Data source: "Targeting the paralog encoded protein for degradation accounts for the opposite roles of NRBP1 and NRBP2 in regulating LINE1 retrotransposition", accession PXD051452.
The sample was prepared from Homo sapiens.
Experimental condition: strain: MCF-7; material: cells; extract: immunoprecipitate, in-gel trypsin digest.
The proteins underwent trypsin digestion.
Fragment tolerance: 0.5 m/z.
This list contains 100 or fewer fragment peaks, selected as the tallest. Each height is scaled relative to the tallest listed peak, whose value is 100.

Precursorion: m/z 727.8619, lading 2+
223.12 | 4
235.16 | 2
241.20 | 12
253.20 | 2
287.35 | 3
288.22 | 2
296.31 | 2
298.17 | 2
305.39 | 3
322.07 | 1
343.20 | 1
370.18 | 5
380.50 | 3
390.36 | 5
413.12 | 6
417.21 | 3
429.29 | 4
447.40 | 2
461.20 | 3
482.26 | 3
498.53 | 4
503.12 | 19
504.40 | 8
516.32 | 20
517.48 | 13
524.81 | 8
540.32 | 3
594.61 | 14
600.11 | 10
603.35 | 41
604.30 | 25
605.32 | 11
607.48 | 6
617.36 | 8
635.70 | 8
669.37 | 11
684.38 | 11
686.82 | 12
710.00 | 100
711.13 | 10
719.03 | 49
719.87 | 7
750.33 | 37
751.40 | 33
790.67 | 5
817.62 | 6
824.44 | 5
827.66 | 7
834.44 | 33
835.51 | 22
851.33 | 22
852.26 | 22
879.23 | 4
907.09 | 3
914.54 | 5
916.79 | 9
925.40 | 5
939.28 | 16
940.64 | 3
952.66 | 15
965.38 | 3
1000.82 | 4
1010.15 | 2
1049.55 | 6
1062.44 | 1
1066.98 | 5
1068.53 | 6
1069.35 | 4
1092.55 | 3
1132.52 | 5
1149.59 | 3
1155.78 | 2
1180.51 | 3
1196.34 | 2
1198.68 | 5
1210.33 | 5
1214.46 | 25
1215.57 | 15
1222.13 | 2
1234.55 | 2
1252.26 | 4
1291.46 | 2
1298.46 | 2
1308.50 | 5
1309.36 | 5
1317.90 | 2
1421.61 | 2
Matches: {"(+26.02)-LTFDTTFSPNTGK": "90%"}
Modified residues: an acetaldehyde adduct on the N-terminus
Calculated mass: 1453.7089 Da
Precursor error: +0.2 ppm
Matched intensity: 44%
Backbone bonds with an ion: 7 of 12
Precursor neutral mass: 1453.709 Da
Order not fixed by the main ion series: L1-T2, F3-D4, P9-G12
Identified fragments: 223.12 (b2-H2O), 241.20 (b2), 370.18 (b3-H2O), 503.12 (b4), 516.32 (y5), 603.35 (y6), 719.03 (prec-H2O++), 750.33 (y7), 824.44 (a7), 834.44 (b7-H2O or y8-NH3), 851.33 (y8), 852.26 (b7), 939.28 (b8), 952.66 (y9), 1049.55 (y10-H2O), 1132.52 (b10-H2O), 1214.46 (y11), 1215.57 (y11 iso1), 1234.55 (b11-NH3), 1291.46 (b12-NH3), 1298.46 (y12-NH3), 1308.50 (b12), 1309.36 (b12 iso1)